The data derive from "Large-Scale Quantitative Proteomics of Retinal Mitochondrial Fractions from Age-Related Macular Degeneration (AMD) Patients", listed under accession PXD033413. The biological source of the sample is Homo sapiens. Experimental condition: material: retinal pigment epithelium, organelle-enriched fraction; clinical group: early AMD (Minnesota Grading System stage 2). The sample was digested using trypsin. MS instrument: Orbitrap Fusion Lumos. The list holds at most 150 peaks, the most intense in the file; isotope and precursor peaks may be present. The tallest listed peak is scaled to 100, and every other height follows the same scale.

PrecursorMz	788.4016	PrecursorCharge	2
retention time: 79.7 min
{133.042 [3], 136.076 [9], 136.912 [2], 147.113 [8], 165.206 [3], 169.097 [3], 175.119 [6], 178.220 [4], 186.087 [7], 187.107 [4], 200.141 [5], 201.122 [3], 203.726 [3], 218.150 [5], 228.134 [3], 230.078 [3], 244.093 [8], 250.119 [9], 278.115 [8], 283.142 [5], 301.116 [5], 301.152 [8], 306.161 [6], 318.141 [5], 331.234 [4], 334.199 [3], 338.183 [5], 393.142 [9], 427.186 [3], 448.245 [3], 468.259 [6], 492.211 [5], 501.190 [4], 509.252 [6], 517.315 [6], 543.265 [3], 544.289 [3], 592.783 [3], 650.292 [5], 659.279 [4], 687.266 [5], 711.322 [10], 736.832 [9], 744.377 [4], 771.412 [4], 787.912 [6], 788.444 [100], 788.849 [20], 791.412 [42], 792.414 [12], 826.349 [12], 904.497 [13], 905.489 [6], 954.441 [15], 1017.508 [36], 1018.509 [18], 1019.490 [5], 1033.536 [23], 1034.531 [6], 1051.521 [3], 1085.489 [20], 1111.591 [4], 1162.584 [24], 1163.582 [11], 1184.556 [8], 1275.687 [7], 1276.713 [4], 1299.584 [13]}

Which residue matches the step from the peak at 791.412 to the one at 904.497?
Here the gap is 113.085, a match for leucine or isoleucine (L/I) with its residue mass of 113.084.

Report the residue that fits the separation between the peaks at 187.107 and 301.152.
The gap amounts to 114.045; the matching residue is asparagine (N) at residue mass 114.043.

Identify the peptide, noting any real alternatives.
VSNLEELPLNEYR - 0.99

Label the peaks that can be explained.
mz,ion
791.412,y6
1162.584,y9
1033.536,y8
904.497,y7
792.414,y6 isotope
1163.582,y9 isotope
136.076,Y immonium
301.152,b3
1275.687,y10
175.119,y1
1034.531,y8 isotope
283.142,b3-H2O
338.183,y2
187.107,b2
169.097,b2-H2O

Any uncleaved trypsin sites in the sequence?
Zero.

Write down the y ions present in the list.
y1, y2, y6, y7, y8, y9 and y10.

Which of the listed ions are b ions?
b2 and b3.